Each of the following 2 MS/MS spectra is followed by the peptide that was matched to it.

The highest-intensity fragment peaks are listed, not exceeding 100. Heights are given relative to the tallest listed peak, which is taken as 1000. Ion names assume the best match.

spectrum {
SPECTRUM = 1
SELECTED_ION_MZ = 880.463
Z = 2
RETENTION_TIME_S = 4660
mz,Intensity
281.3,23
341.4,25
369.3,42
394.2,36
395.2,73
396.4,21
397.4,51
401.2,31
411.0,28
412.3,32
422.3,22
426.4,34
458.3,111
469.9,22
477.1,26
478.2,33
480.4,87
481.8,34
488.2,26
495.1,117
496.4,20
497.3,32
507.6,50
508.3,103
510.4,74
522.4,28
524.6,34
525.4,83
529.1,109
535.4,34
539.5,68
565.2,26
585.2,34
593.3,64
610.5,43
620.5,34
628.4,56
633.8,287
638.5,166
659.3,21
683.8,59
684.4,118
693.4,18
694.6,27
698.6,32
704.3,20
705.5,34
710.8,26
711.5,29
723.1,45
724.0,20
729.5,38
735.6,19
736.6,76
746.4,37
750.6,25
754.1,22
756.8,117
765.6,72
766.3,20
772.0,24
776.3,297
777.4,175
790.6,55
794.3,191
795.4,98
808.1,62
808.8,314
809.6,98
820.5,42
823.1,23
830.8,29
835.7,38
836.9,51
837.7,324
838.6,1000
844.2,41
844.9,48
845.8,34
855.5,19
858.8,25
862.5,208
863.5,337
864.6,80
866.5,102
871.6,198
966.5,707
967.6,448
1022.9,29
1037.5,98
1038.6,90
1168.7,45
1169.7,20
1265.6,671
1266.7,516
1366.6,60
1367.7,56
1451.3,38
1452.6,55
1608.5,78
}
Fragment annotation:
394.2  b(3)+
422.3  y(4)+
477.1  b(4)-H2O+
495.1  b(4)+
535.4  y(5)+
633.8  y(12)++
683.8  y(13)++
756.8  y(14)-H2O++ or y(14)-NH3++
766.3  a(7)+
776.3  b(7)-H2O+
777.4  b(7)-H2O+ iso1
794.3  b(7)+
871.6  precursor-H2O++
966.5  y(9)+
967.6  y(9)+ iso1
1037.5  y(10)+
1168.7  y(11)+
1169.7  y(11)+ iso1
1265.6  y(12)+
1266.7  y(12)+ iso1
1366.6  y(13)+
1367.7  y(13)+ iso1
Peptide matches:
  VMYTPMAPGNYLIGVK(+6), very high
Modified residues: a heavy SILAC label on K16 | Theoretical neutral mass: 1758.9144 Da | Observed mass: 1758.911 Da

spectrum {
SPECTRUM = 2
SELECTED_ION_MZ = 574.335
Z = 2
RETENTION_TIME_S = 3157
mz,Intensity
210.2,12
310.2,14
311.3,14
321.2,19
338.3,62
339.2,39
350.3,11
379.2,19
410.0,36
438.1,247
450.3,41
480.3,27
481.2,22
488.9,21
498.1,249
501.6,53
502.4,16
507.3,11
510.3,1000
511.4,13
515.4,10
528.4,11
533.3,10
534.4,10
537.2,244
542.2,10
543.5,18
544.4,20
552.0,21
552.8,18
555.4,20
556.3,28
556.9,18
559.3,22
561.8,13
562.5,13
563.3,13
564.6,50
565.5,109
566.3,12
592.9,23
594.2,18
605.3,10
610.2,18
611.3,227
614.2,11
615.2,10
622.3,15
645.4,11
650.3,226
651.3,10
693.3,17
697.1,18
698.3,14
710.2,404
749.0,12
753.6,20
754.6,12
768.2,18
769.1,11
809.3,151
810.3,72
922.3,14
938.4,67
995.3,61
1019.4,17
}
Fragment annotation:
438.1  b(5)+
498.1  y(4)+
510.3  y(9)++
537.2  b(6)+
565.5  precursor-H2O++
611.3  y(5)+
650.3  b(7)+
651.3  b(7)+ iso1
710.2  y(6)+
809.3  y(7)+
810.3  b(8)+
938.4  b(9)+
995.3  b(10)+
Peptide matches:
  GAPLVVIC(cam)QGK(+6), very high
Modified residues: carbamidomethylation on C8 and a heavy SILAC label on K11 | Theoretical neutral mass: 1146.6526 Da | Observed mass: 1146.655 Da

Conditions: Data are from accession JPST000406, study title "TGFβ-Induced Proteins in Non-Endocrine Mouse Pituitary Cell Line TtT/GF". Species sampled: Mus musculus. Cleavage enzyme: trypsin. Mass spectrometer used: LTQ Orbitrap. Fragment m/z values are accurate only to about 0.5.